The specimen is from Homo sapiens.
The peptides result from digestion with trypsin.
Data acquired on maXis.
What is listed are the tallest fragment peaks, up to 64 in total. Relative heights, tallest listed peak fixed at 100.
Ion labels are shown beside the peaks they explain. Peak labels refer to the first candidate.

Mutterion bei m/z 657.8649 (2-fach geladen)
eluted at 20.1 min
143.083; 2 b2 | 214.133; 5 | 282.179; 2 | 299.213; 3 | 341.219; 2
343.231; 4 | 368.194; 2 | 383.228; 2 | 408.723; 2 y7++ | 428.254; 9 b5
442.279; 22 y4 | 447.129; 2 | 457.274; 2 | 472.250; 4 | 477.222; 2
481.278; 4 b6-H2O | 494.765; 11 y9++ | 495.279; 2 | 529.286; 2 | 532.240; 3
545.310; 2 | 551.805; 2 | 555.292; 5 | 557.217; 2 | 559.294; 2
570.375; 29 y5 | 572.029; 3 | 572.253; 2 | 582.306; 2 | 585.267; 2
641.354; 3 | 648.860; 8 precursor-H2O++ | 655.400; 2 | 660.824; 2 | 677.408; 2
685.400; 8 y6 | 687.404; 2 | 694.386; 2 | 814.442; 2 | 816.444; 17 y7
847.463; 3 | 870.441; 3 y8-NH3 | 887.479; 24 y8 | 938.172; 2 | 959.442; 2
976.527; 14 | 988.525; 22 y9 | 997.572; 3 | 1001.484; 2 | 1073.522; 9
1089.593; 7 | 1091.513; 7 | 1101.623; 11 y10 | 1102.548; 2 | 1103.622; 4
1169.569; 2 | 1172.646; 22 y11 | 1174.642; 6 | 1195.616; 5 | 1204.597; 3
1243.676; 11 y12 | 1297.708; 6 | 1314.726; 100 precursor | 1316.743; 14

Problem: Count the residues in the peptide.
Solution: 13 residues in total.

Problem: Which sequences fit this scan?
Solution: {"AAALTAMDKPLGR": 0.99}

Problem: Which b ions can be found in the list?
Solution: b2 and b5.

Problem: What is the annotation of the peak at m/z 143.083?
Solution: m/z 143.083 is due to b2, that is, the first 2 residues (AA), charge 1+.